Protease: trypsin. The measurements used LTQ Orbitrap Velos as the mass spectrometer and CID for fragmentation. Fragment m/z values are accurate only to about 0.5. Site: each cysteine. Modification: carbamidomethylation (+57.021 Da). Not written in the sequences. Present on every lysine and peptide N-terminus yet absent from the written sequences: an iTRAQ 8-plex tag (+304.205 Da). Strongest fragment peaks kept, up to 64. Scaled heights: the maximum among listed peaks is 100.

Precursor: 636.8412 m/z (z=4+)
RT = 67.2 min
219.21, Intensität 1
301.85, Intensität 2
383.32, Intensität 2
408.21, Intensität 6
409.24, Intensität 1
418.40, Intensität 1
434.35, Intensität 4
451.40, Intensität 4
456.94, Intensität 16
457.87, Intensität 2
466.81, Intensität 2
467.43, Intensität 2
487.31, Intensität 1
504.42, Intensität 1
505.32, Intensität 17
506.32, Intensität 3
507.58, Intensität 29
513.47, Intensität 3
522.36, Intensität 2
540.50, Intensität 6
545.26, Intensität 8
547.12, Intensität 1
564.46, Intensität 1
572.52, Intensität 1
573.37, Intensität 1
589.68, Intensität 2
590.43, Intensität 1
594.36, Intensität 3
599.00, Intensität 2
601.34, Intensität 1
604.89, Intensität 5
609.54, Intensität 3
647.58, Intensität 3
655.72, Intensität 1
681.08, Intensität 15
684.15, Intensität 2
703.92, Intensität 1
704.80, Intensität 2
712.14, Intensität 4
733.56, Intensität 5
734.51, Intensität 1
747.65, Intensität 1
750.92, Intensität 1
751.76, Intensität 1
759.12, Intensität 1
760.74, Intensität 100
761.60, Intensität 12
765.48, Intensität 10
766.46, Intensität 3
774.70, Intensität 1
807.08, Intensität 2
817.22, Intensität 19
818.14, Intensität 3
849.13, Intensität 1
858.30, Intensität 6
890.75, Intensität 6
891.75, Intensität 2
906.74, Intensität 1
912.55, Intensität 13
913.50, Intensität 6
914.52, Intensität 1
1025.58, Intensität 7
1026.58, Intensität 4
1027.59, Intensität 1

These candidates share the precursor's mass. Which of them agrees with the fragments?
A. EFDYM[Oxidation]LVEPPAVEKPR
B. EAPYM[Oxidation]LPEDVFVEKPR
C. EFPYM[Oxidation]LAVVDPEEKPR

B.

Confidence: probable
Peak annotations:
- b1, 434.35
- b5^2+, 456.94
- y5^2+, 466.81
- b2, 505.32
- b2 isotope, 506.32
- y10^3+, 507.58
- y6^2+, 540.50
- y11^3+, 545.26
- y8^2+, 647.58
- y14^3+, 681.08
- y9^2+, 712.14
- b10^2+, 733.56
- y10^2+, 760.74
- b4, 765.48
- b4 isotope, 766.46
- y11^2+, 817.22
- y12^2+, 890.75
- b5, 912.55
- b5 isotope, 913.50
- b6, 1025.58
- b6 isotope, 1026.58